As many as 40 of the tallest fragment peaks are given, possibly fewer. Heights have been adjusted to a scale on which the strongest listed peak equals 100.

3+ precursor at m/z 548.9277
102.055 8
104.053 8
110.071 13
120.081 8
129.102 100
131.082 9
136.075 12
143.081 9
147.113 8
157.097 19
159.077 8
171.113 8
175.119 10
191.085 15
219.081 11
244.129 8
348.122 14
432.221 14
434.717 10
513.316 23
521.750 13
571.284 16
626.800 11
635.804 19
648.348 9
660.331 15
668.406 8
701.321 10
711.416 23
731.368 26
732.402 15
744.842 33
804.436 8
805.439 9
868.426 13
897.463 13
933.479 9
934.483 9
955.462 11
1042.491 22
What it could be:
1. GVSMEVSSHALDQER	near certain, 99%
Modified residues: none
Precursor mass error: +2.4 ppm
Matched intensity: 69%
Cleavages seen: 11 of 14
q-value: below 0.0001
Source protein: UDP-N-acetylmuramoyl-L-alanyl-D-glutamate--2,6-diaminopimelate ligase (murE, B2UPL3)
Measured neutral mass: 1643.761 Da
Assigned peaks:
175.119	y1 +R
432.221	y3 +QE
660.331	y5 +LD
731.368	y6 +A
868.426	y7 +H
434.717	y7^2+
955.462	y8 +S
1042.491	y9 +S
521.750	y9^2+
571.284	y10^2+ +V
635.804	y11^2+ +E
701.321	y12^2+ +M
744.842	y13^2+ +S
157.097	b2 +GV
244.129	b3 +S
626.800	y11-18^2+
129.102	a2
191.085	int. SM-28
219.081	int. SM
348.122	int. SME
102.055	imm. E
104.053	imm. M
110.071	imm. H

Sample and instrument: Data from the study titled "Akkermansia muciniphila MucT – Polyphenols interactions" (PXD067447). Taxon: Akkermansia muciniphila ATCC BAA-835. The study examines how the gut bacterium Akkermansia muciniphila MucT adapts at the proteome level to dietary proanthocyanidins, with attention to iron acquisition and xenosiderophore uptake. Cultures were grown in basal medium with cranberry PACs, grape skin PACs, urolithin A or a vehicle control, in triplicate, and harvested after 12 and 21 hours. Recorded for this sample: strain: MucT (ATCC BAA-835); material: cells; medium: basal medium; treatment: vehicle control; time: 21 h. Digestion: trypsin. Instrument and fragmentation method: Orbitrap Exploris 480, HCD.